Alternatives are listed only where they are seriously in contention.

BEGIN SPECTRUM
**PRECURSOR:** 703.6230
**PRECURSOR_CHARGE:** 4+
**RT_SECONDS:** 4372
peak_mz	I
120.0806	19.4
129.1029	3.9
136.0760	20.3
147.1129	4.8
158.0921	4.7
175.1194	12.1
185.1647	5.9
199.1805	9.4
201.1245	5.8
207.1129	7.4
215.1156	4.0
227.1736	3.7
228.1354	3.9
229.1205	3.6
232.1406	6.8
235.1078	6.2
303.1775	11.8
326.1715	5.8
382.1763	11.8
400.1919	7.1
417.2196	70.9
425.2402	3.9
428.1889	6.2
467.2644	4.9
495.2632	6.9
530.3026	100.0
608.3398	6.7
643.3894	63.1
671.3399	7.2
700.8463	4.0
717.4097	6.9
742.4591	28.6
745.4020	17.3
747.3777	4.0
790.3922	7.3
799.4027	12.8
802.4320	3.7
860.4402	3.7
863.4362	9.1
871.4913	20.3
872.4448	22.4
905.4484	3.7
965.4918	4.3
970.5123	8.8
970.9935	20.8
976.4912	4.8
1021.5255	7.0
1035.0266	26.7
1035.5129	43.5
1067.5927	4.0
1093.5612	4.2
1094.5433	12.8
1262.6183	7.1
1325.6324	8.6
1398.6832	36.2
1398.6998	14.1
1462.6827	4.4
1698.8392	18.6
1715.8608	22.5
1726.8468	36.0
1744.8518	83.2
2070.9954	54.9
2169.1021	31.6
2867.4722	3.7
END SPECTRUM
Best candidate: YAFLLHGYQ[Deamidated]PAHPTFPVEVLINAGR
Reliability: 90%
Molecular formula: C134H195N33O34; Theoretical neutral mass: 2810.4544 Da; Intensity explained: 73%; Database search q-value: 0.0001; Protein's organism: Homo sapiens; Order not shown by the fragments: Y1-A2, P10-A11, H12-T14, P16-V17
Ion assignments: y5 at 530.3026 | b15 at 1744.8518 | y4 at 417.2196 | y6 at 643.3894 | b18^2 at 1035.5129 | b15-18 at 1726.8468 | b19 at 2169.1021 | y7 at 742.4591 | b17^2 at 970.9935 | y8 at 871.4913 | imm Y at 136.0760 | imm F at 120.0806 | b6 at 745.4020 | b9 at 1094.5433 | b14^2 at 799.4027 | y1 at 175.1194 | b3 at 382.1763 | y3 at 303.1775 | internal-LL-28 at 199.1805 | a2 at 207.1129 | b14-18^2 at 790.3922 | internal-PTFPVE at 671.3399 | y4-17 at 400.1919 | b11 at 1262.6183 | a6 at 717.4097 | b4 at 495.2632 | y2 at 232.1406 | b5 at 608.3398 | b2 at 235.1078 | internal-VE-28 at 201.1245 | internal-PVE at 326.1715 | a4 at 467.2644 | y1-17 at 158.0921 | b8 at 965.4918 | y20-18^2 at 1093.5612 | y2-17 at 215.1156 | internal-PVEV at 425.2402 | internal-IN at 228.1354 | internal-LL at 227.1736 | b7 at 802.4320 | internal-VE at 229.1205

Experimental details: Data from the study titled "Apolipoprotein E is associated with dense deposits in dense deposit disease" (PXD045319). The sample derives from Homo sapiens. Experimental condition: material: laser-microdissected glomeruli (FFPE kidney biopsy). Protein cleavage by trypsin.